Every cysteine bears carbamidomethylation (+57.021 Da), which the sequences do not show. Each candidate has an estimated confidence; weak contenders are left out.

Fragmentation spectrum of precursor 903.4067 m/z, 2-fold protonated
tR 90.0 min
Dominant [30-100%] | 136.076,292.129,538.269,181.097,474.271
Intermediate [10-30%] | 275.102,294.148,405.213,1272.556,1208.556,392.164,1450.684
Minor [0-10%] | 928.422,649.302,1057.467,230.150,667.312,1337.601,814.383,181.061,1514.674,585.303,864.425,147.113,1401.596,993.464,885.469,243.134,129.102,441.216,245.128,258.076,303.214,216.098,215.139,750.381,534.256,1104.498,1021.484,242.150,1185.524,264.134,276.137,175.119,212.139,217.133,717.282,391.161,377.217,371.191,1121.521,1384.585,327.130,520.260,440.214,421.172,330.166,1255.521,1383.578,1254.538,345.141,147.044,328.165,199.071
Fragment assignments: 147.11 y1, 294.15 y2, 441.22 y3, 538.27 y4, 667.31 y5, 814.38 y6, 928.42 y7, 1057.47 y8, 1185.52 y9, 1272.56 y10, 1401.60 y11, 1514.67 y12, 292.13 b2, 405.21 b3, 534.26 b4, 129.10 y1-H2O, 230.15 y2-CH4SO, 276.14 y2-H2O, 474.27 y4-CH4SO, 520.26 y4-H2O, 649.30 y5-H2O, 750.38 y6-CH4SO, 864.43 y7-CH4SO, 993.46 y8-CH4SO, 1121.52 y9-CH4SO, 1208.56 y10-CH4SO, 1254.54 y10-H2O, 1255.52 y10-NH3, 1337.60 y11-CH4SO, 1383.58 y11-H2O, 1450.68 y12-CH4SO, 275.10 b2-NH3, 264.13 a2, 377.22 a3, 215.14 internal LE-CO, 216.10 internal SQ, 217.13 internal PF-CO, 242.15 internal QL, 243.13 internal LE, 245.13 internal PF, 327.13 internal ESQ-H2O, 330.17 internal LES, 345.14 internal ESQ, 371.19 internal QLE, 391.16 internal ENF, 392.16 internal PFM[+15.9949], 136.08 imm(Y), 1384.59 y11-H2O M+1
Putative peptide: YQLESQENFEPFM[+15.9949]K
ID confidence: 99%
Modified residues: oxidation on M13 | Calculated mass: 1804.7978 Da | Cleavages seen: 12 of 13 | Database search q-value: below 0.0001 | Measured neutral mass: 1804.799 Da

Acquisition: Organism of origin: Dicentrarchus labrax. Conditions of this sample: material: liver; time: 85 days of feeding. The peptides result from digestion with trypsin. Data acquired on Q Exactive.